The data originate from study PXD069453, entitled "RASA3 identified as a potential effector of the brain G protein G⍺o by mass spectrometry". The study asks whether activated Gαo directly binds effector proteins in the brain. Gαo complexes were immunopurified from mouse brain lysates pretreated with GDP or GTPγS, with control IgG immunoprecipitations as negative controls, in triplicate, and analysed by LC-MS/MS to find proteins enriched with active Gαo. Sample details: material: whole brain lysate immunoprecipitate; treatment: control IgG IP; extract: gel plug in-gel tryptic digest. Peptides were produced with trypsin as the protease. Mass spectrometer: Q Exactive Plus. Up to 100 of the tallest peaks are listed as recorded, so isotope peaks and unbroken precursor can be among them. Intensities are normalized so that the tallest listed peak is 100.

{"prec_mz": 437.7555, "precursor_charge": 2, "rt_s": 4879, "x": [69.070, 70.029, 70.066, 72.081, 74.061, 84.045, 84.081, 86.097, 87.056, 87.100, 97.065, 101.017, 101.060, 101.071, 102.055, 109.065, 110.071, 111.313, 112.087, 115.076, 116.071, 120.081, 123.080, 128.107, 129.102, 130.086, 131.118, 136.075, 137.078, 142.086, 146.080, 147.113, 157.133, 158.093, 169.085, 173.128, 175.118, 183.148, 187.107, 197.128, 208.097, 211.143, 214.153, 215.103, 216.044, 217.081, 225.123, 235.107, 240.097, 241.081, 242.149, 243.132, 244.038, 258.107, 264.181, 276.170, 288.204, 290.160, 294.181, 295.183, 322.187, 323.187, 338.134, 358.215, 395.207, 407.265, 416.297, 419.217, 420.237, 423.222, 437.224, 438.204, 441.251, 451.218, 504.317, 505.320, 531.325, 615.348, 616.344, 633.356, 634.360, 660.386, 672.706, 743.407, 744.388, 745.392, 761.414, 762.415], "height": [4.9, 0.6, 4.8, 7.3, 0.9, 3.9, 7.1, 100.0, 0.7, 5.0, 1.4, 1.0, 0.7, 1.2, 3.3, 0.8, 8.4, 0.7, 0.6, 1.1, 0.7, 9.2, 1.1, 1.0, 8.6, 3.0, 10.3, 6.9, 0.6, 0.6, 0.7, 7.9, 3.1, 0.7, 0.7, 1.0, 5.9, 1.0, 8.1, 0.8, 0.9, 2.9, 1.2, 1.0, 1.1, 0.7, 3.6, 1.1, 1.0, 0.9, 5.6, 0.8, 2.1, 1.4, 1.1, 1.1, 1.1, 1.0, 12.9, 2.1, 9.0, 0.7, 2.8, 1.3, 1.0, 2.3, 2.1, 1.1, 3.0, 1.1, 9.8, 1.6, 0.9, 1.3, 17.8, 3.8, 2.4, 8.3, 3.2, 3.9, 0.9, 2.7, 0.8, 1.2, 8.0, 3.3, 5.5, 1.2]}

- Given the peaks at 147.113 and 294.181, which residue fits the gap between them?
  With a residue mass of 147.068, phenylalanine (F) matches the gap of 147.068.

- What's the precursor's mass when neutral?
  Subtract 1.00728 from the m/z and multiply the result by 2: 873.496 Da.

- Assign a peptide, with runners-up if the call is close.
  IQEPLFK, 99%

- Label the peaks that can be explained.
  70.07 immonium P, 84.05 immonium E-H2O, 84.08 immonium K-NH3, 86.10 immonium L/I, 87.10 immonium L/I M+1, 101.07 immonium Q, 102.06 immonium E, 120.08 immonium F, 129.10 y1-H2O+, 130.09 y1-NH3+, 147.11 y1+, 183.15 PL-CO internal, 211.14 PL internal, 214.15 a2+, 225.12 b2-NH3+, 240.10 QE-H2O internal, 242.15 b2+, 258.11 QE internal, 276.17 y2-H2O+, 294.18 y2+, 295.18 y2+ M+1, 407.27 y3+, 451.22 b4-NH3+, 504.32 y4+, 505.32 y4+ M+1, 615.35 y5-H2O+, 633.36 y5+, 634.36 y5+ M+1, 743.41 y6-H2O+, 744.39 y6-NH3+, 745.39 y6-NH3+ M+1, 761.41 y6+, 762.42 y6+ M+1

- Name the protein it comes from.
  Serine/threonine-protein phosphatase 2A 56 kDa regulatory subunit beta isoform (Ppp2r5b, Q6PD28), residues 354 to 360; number of other genes with the same peptide: 1.

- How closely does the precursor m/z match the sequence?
  The error is +0.5 ppm, given a calculated m/z of 437.7553.

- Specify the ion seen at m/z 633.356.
  Identity of m/z 633.356: y5+ - the last 5 residues (EPLFK), charge 1+.

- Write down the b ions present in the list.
  b2.